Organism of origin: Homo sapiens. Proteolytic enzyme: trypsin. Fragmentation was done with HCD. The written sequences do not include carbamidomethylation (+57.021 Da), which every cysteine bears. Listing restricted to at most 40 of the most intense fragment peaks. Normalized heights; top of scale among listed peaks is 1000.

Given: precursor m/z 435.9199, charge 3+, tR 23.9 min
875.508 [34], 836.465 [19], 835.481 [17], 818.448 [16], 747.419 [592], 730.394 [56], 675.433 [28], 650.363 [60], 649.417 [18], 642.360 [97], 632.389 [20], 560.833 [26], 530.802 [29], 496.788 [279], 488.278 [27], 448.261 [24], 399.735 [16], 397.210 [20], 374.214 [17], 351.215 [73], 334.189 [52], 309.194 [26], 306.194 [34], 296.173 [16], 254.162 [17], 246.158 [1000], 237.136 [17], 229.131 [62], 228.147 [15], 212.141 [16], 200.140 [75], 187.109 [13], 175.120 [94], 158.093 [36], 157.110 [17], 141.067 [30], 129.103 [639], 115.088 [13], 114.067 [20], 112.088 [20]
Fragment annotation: 112.09 -> imm R-17; 157.11 -> y1-18; 158.09 -> a3; 175.12 -> y1; 200.14 -> int AK; 228.15 -> y2-18; 229.13 -> y2-17; 246.16 -> y2; 254.16 -> int PR; 296.17 -> b4-18; 351.22 -> int PPR; 397.21 -> int PALD; 399.74 -> y7^2+; 448.26 -> y8^2+; 488.28 -> y9-17^2+; 496.79 -> y9^2+; 530.80 -> b11^2+; 560.83 -> y10^2+; 632.39 -> int PPRPAL; 642.36 -> y6; 650.36 -> int PRPALD
What it could be:
1) GGAKPPRPALDAR (0.99)
Modified residues: none | Molecular formula: C56H96N20O16 | Theoretical neutral mass: 1304.7313 Da | Matched intensity: 55% | Cleavages seen: 7 of 12 | Measured neutral mass: 1304.738 Da | Residues the ladder does not order: G1-A3, P8-D11